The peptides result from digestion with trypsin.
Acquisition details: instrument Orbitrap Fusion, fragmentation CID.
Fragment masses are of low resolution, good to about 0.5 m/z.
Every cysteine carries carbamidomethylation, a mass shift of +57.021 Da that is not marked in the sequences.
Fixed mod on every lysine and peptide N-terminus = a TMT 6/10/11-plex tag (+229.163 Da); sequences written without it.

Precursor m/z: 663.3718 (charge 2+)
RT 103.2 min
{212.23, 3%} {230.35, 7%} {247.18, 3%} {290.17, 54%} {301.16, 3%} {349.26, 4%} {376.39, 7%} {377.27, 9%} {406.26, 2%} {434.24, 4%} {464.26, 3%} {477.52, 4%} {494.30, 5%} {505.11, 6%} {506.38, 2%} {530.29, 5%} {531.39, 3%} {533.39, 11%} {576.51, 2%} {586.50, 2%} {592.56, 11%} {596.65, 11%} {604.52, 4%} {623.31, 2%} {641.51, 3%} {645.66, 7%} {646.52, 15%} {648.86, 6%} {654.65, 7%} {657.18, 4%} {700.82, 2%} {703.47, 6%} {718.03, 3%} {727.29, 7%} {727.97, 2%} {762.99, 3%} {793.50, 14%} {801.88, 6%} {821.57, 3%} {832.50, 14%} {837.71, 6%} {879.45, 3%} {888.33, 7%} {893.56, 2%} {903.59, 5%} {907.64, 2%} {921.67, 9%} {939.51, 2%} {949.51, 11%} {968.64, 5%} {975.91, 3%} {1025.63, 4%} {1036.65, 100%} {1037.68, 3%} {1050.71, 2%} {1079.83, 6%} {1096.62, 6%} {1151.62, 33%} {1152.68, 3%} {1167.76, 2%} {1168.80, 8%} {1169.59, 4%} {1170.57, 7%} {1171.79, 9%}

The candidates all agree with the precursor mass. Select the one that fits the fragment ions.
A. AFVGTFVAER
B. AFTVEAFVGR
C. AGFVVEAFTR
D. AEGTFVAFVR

The answer is C, AGFVVEAFTR. How many b and y ions does each candidate match? 4 for A, 4 for B, 13 for C and 3 for D.

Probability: 99%
Assigned peaks:
mz,ion
1151.62,b9
832.50,b6
703.47,b5
494.30,y4
903.59,b7
968.64,y8
1025.63,y9
604.52,b4
301.16,b1
821.57,y7
1152.68,b9 isotope
1050.71,b8
586.50,b4-H2O
406.26,y3-NH3
623.31,y5